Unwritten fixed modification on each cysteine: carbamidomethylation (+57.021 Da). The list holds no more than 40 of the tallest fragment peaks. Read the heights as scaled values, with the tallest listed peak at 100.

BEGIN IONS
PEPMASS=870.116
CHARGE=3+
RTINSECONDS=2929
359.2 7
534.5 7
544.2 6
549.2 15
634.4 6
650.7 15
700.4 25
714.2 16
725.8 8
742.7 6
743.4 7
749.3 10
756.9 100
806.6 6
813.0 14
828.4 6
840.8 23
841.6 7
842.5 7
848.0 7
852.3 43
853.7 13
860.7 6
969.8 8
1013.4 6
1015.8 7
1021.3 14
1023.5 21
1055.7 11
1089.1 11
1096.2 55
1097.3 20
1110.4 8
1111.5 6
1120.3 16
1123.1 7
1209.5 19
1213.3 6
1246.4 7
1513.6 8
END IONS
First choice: QGRPDILVFCGGVIPAQDYDFLK (tentative)
Fragment matches:
549.2	y9++
650.7	b12++
700.4	b13++
756.9	b14++
840.8	b16++
1096.2	y9
1097.3	y9 iso1
1209.5	y10

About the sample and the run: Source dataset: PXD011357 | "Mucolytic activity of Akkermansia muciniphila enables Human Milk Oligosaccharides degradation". The analysed material came from Akkermansia muciniphila ATCC BAA-835. Experimental condition: strain: Muc T (ATCC BAA-835); material: cells; genotype: wild type; medium: basal medium with 0.5% purified mucin; time: 15 h. Enzyme: trypsin. Mass spectrometer LTQ Orbitrap, fragmentation CID. Fragment masses are of low resolution, good to about 0.5 m/z.